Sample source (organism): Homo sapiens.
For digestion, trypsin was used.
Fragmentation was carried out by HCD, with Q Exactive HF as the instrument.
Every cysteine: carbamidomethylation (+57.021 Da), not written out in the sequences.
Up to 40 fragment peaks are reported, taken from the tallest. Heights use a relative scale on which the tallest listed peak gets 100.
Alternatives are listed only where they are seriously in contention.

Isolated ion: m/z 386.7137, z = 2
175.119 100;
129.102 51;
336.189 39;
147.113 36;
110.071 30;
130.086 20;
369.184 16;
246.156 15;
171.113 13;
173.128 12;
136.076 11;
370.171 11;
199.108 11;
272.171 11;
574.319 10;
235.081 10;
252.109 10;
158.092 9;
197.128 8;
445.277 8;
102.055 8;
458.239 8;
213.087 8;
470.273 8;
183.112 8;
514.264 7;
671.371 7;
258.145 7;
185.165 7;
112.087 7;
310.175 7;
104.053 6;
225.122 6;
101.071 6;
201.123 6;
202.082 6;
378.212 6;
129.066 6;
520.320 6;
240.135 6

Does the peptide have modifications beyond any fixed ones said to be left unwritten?
No modification to report.

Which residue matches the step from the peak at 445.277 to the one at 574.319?
The spacing comes out at 129.042. That corresponds to glutamate (E), residue mass 129.043.

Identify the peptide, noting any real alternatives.
1. TPEAVQK (99%)

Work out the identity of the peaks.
{"147.113": "y1", "445.277": "y4", "574.319": "y5", "671.371": "y6", "336.189": "y6 2+", "199.108": "b2", "129.102": "y1-H2O", "130.086": "y1-NH3", "258.145": "y2-NH3", "171.113": "a2", "101.071": "imm(Q)", "102.055": "imm(E)"}

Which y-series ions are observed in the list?
y1, y4, y5 and y6.

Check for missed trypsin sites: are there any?
No.

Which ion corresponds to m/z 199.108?
m/z 199.108 is identified as b2, representing the first 2 residues (TP), charge 1+.

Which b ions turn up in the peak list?
b2.